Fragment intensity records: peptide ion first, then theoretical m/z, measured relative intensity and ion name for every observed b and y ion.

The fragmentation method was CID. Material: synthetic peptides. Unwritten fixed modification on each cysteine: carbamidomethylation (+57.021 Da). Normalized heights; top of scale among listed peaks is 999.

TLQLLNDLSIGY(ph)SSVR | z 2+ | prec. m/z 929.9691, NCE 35
343.198 (rel. 80) b3
361.219 (rel. 110) y3
448.251 (rel. 200) y4
456.282 (rel. 120) b4
474.713 (rel. 30) y8 2+
531.255 (rel. 40) y9 2+
569.366 (rel. 120) b5
588.768 (rel. 50) y10 2+
645.790 (rel. 70) y11 2+
683.409 (rel. 50) b6
691.281 (rel. 230) y5
702.332 (rel. 70) y12 2+
748.303 (rel. 999) y6
758.874 (rel. 70) y13 2+
798.436 (rel. 130) b7
822.903 (rel. 280) y14 2+
861.387 (rel. 280) y7
879.445 (rel. 90) y15 2+
911.520 (rel. 539) b8
948.419 (rel. 689) y8
998.552 (rel. 130) b9
1061.503 (rel. 230) y9
1111.636 (rel. 320) b10
1168.657 (rel. 80) b11
1176.530 (rel. 200) y10
1290.573 (rel. 490) y11
1403.657 (rel. 150) y12
1411.687 (rel. 110) b12
1498.719 (rel. 40) b13
1516.741 (rel. 100) y13
1684.819 (rel. 40) b15

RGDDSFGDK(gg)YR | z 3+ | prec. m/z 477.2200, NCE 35
175.119 (rel. 100) y1
266.112 (rel. 70) b5 2+
290.664 (rel. 230) y3 2+
329.157 (rel. 80) b3
338.182 (rel. 619) y2
339.646 (rel. 180) b6 2+
348.177 (rel. 210) y4 2+
368.156 (rel. 120) b7 2+
376.688 (rel. 809) y5 2+
425.670 (rel. 10) b8 2+
444.184 (rel. 460) b4
450.222 (rel. 270) y6 2+
493.738 (rel. 190) y7 2+
531.216 (rel. 999) b5
546.739 (rel. 180) b9 2+
551.252 (rel. 60) y8 2+
580.320 (rel. 300) y3
628.271 (rel. 60) b10 2+
678.284 (rel. 509) b6
695.347 (rel. 320) y4
735.306 (rel. 160) b7
752.369 (rel. 829) y5
850.333 (rel. 100) b8
899.437 (rel. 20) y6

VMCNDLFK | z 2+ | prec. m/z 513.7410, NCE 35
231.116 (rel. 160) b2
294.181 (rel. 40) y2
391.147 (rel. 50) b3
398.687 (rel. 70) y6 2+
407.265 (rel. 30) y3
464.207 (rel. 240) y7 2+
505.190 (rel. 30) b4
522.292 (rel. 20) y4
620.217 (rel. 20) b5
636.335 (rel. 110) y5
733.301 (rel. 20) b6
796.366 (rel. 999) y6
880.369 (rel. 30) b7
927.406 (rel. 90) y7